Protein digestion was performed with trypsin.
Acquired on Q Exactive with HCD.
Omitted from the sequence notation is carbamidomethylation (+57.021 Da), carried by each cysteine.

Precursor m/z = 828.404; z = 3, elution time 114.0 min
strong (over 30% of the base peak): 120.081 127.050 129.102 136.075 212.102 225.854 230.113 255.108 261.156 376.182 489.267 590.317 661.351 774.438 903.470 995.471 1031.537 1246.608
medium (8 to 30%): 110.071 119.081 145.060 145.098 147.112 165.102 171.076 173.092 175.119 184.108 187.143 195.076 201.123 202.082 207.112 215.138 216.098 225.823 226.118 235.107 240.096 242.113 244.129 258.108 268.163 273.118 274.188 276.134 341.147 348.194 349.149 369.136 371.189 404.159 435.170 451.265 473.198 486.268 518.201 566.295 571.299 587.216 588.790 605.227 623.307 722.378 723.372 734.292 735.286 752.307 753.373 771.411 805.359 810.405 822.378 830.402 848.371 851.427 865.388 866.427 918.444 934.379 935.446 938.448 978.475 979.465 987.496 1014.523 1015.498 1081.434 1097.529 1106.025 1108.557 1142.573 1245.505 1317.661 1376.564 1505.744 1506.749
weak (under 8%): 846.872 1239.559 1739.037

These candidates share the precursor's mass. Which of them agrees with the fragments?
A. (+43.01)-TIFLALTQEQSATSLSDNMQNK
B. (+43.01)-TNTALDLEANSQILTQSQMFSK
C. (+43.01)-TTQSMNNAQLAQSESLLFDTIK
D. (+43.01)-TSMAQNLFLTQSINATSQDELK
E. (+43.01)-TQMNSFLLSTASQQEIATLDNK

Answer: E

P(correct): 0.90
Peak assignments: y1 +K at 147.112 | y2 +N at 261.156 | y3 +D at 376.182 | y4 +L at 489.267 | y5 +T at 590.317 | y6 +A at 661.351 | y7 +I at 774.438 | y8 +E at 903.470 | y9 +Q at 1031.537 | y11 +SQ at 1246.608 | y12 +A at 1317.661 | y14 +ST at 1505.744 | y14(2+) at 753.373 | b1 +(+43.01)-T at 145.060 | b2 +Q at 273.118 | b3 +M at 404.159 | b4 +N at 518.201 | b5 +S at 605.227 | b6 +F at 752.307 | b7 +L at 865.388 | b8 +L at 978.475 | y1-H2O at 129.102 | y2-NH3 at 244.129 | y9-NH3 at 1014.523 | y10-NH3 at 1142.573 | y10-H2O(2+) at 571.299 | y20-NH3(2+) at 1097.529 | b2-H2O at 255.108 | b5-H2O at 587.216 | b6-H2O at 734.292 | b6-NH3 at 735.286 | b7-NH3 at 848.371 | int(TA-CO) at 145.098 | int(TA) at 173.092 | int(TL-CO) at 187.143 | int(LS) at 201.123 | int(NS) at 202.082 | int(SF-CO) at 207.112 | int(TL) at 215.138 | int(SQ) at 216.098 | int(QE-CO) at 230.113 | int(SF) at 235.107 | int(QE-H2O) at 240.096 | int(QE) at 258.108 | int(SFL) at 348.194 | int(NSF) at 349.149 | int(QEI) at 371.189 | int(SQQE) at 473.198 | immonium F at 120.081 | y14 M+1 at 1506.749